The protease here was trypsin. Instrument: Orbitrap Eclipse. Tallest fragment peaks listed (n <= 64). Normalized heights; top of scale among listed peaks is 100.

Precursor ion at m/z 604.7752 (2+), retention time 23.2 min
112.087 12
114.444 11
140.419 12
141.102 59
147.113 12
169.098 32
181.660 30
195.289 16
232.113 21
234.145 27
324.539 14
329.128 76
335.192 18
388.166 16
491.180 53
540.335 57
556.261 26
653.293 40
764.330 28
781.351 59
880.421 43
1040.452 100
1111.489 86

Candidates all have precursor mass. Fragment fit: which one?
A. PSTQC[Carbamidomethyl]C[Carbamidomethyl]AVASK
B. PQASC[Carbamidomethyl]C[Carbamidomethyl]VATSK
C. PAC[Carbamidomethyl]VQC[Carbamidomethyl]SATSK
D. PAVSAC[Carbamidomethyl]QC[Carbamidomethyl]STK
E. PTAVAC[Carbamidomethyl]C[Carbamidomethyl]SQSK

Which one? C, PAC[Carbamidomethyl]VQC[Carbamidomethyl]SATSK. b and y ion matches: 3 for A, 4 for B, 11 for C, 5 for D and 3 for E.

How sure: very high
Assignments: 147.11: y_1, 234.15: y_2, 335.19: y_3, 653.29: y_6, 781.35: y_7, 880.42: y_8, 1040.45: y_9, 1111.49: y_10, 169.10: b_2, 329.13: b_3, 556.26: b_5, 764.33: y_7-17, 141.10: a_2, 388.17: internal C[Carbamidomethyl]VQ